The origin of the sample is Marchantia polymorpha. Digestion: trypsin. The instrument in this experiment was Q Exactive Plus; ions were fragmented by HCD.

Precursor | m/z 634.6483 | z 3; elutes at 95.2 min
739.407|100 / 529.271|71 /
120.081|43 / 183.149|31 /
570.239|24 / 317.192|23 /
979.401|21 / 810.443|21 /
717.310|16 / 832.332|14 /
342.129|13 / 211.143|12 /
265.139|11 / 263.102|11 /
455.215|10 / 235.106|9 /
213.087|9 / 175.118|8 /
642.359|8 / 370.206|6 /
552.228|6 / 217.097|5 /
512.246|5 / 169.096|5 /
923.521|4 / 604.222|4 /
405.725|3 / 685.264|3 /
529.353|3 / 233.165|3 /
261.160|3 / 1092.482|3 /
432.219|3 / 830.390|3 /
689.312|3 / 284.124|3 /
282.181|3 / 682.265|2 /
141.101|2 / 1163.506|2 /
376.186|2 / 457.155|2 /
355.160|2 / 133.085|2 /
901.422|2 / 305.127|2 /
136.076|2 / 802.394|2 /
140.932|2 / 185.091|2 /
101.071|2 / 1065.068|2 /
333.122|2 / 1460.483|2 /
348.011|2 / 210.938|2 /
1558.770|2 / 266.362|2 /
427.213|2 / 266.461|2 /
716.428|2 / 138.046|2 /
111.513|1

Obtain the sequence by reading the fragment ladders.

Neutral mass 1900.923 Da (precursor m/z 634.6483, 3+).

Beginning at water plus a proton (19.018), read the y ions from the C-terminus:
y1 175.118: +156.100 = R
y3 317.192: +142.074 = possibly A + A
y4 432.219: +115.027 = D
y5 529.271: +97.052 = P
y6 642.359: +113.088 = L/I
y7 739.407: +97.048 = P
y8 810.443: +71.036 = A
y9 923.521: +113.078 = L/I
Mass difference, last y ion to MH+: 978.41 = a stretch of undetermined residues

Take a proton (1.007) as the start and read the b series from the N-terminus:
b2 263.102: +262.095 = maybe D + F, or M + M; order not shown
b? 604.222: +341.120 = a stretch of undetermined residues
b? 717.310: +113.088 = L/I
b? 832.332: +115.022 = D
b? 979.401: +147.069 = F
b? 1092.482: +113.081 = L/I

That gives [262.095][341.120]LDFLAPLPD[142.074]R; these steps do not settle the rest. Read L as L or I.

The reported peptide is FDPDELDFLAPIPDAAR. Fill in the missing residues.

Gap 262.095 -> FD (262.095)
Gap 341.120 -> PDE (341.122)
Gap 142.074 -> AA (142.074)
Whole peptide: calculated 1900.921 Da, measured 1900.923.

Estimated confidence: confident, 99%
Fragment matches:
120.081 → Imm-F
141.101 → int(AP-CO)
169.096 → int(AP)
175.118 → y1
183.149 → int(PI-CO)
185.091 → int(DP-CO)
211.143 → int(PI)
213.087 → int(DP)
233.165 → int(FL-CO)
235.106 → a2
261.160 → int(FL)
263.102 → b2
265.139 → y5 2+
282.181 → int(LAP)
284.124 → int(PDA)
317.192 → y3
342.129 → int(PDE)
355.160 → int(PDAA)
370.206 → y7 2+
376.186 → int(LDF)
405.725 → y8 2+
432.219 → y4
455.215 → int(PDEL)
457.155 → int(DPDE)
512.246 → y5-NH3
529.271 → y5
570.239 → int(PDELD)
604.222 → b5
642.359 → y6
689.312 → a6
717.310 → b6
739.407 → y7
810.443 → y8
832.332 → b7
923.521 → y9
979.401 → b8
1092.482 → b9